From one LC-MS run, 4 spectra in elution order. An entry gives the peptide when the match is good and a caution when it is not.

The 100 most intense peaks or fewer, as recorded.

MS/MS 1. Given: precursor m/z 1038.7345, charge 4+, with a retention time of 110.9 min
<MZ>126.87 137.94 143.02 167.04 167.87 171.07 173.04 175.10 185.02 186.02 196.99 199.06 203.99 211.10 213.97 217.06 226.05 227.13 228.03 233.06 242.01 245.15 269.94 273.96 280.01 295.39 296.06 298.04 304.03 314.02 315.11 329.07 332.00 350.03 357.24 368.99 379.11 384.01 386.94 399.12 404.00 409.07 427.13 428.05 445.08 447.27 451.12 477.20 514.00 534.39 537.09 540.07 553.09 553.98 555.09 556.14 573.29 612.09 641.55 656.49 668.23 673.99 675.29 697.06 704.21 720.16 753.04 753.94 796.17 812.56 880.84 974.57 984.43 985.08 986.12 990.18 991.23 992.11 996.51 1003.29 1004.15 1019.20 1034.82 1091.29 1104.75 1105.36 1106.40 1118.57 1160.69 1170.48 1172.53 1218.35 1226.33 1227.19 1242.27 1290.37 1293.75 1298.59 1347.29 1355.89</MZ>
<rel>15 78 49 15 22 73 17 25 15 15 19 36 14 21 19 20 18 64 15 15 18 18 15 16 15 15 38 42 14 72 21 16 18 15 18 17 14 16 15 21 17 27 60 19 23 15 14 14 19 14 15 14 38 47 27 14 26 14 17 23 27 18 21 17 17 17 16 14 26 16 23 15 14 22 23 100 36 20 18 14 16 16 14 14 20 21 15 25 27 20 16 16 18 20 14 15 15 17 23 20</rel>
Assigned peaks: 990.18: y(8), 171.07: b(2), 143.02: a(2), 553.09: y(4), 991.23: y(8) iso1, 668.23: y(5), 796.17: y(6), 175.10: y(1), 1347.29: y(11), 985.08: y(17)++, 1105.36: y(9), 213.97: a(3), 242.01: b(3), 720.16: b(7), 1218.35: y(10), 329.07: b(4), 1106.40: y(9) iso1
Candidate sequences:
#1 AVASEDM(ox)PESLPEAEQLLQ(deam)QHAGIKDEIDGHQDSYQR 30%
#2 AVASEDM(ox)PESLPEAEQLLQQ(deam)HAGIKDEIDGHQDSYQR 25%
#3 AVASEDM(ox)PESLPEAEQ(deam)LLQQHAGIKDEIDGHQDSYQR 20%
#4 AVASEDM(ox)PESLPEAEQLLQQHAGIKDEIDGHQDSYQR with an M+1 precursor 10%

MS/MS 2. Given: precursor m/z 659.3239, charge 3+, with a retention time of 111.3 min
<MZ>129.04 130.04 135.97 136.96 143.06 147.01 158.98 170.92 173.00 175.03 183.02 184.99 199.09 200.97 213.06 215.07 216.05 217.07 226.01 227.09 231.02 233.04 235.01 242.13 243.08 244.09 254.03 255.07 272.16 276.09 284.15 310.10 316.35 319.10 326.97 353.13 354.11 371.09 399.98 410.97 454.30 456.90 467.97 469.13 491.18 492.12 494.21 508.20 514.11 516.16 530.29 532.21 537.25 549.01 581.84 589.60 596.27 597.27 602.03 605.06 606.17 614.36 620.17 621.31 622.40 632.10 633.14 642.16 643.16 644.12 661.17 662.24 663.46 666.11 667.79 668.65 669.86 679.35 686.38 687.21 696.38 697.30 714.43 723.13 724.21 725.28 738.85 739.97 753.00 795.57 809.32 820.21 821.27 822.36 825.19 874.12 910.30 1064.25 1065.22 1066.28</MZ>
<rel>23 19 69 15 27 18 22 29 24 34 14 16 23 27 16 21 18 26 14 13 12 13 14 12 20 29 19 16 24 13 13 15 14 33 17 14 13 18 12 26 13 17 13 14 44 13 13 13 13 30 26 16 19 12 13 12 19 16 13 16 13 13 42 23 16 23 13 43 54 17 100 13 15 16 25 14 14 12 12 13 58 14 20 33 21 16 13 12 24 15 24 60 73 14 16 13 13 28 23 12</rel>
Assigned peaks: 135.97: immonium Y, 820.21: y(7), 175.03: y(1), 723.13: y(6), 516.16: b(5)-H2O, 170.92: b(2), 244.09: a(3), 1064.25: y(9), 1065.22: y(9) iso1, 254.03: b(3)-H2O, 537.25: y(4), 371.09: b(4), 666.11: y(5), 614.36: y(10)++
Candidate sequences:
#1 AVTVYTNYPFPGETFNR 90%

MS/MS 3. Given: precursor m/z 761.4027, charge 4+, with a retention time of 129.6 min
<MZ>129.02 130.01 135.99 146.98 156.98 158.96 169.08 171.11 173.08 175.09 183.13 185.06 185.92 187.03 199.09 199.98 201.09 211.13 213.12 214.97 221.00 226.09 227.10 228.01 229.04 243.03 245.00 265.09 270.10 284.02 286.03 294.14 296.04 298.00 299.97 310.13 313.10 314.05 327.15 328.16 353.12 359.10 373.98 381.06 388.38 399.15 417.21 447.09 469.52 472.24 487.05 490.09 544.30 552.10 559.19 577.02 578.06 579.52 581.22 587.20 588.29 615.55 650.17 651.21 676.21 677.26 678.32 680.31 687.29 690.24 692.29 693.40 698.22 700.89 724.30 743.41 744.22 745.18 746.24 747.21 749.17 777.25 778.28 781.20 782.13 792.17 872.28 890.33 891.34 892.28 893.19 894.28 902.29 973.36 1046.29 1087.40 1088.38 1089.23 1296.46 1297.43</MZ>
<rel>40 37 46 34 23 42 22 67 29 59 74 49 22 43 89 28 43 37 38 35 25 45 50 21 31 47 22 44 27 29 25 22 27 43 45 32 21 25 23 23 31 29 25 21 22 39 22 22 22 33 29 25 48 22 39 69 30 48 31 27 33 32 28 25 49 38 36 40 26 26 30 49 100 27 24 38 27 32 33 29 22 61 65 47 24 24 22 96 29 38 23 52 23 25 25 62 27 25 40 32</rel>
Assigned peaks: 890.33: y(7), 199.09: b(2), 577.02: y(4), 171.11: a(2), 777.25: y(6), 175.09: y(1), 894.28: y(16)++, 676.21: y(5), 299.97: b(3), 158.96: immonium W, 892.28: b(9), 578.06: y(4) iso1, 891.34: y(7) iso1, 1046.29: y(9), 286.03: y(2)-H2O, 490.09: y(3), 156.98: y(1)-H2O, 893.19: b(9) iso1, 872.28: y(7)-H2O
Candidate sequences:
#1 VVTPLSPPTNLHLEANPDTGVLTVSWER 90%

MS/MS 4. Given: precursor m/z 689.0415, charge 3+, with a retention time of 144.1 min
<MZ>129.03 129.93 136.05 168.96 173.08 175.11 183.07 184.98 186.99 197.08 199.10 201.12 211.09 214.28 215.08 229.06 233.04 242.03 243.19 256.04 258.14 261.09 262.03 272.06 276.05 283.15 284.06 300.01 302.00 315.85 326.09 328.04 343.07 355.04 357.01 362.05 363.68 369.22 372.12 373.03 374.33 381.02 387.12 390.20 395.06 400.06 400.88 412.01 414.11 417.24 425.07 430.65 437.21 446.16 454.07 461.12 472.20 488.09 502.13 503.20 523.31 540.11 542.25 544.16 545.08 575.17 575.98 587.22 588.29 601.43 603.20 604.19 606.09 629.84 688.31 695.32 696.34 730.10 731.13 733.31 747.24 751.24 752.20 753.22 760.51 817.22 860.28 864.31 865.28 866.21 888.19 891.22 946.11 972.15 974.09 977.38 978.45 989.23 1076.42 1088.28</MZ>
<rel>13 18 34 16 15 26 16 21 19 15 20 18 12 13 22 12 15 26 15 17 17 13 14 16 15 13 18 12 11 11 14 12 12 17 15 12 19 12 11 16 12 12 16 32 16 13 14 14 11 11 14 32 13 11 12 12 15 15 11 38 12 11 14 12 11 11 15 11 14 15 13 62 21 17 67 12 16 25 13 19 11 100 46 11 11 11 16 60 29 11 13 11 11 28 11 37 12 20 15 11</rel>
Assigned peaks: 751.24: y(6), 604.19: y(5), 864.31: y(7), 752.20: y(6) iso1, 503.20: y(4), 977.38: y(8), 390.20: y(3), 430.65: b(7)++, 865.28: y(7) iso1, 175.11: y(1), 989.23: b(8), 860.28: b(7), 601.43: b(10)++, 1076.42: y(9), 276.05: b(2), 262.03: y(2), 603.20: y(10)++, 978.45: y(8) iso1, 1088.28: b(9), 747.24: b(6), 946.11: b(16)++
Candidate sequences:
#1 FQEK(carb)GNLEVLLFTIQSR 80%

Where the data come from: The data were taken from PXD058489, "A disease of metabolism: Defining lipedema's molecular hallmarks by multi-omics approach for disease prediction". Biological source: Homo sapiens. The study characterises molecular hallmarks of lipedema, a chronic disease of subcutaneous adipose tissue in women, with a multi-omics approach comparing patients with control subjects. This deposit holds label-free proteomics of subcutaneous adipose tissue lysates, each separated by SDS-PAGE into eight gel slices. Sample details: run type: fraction series; material: subcutaneous adipose tissue; fraction: gel slice 1. Digestion protease: trypsin. Data were collected on Orbitrap Fusion Lumos. MS2 resolution: low (0.5 m/z tolerance).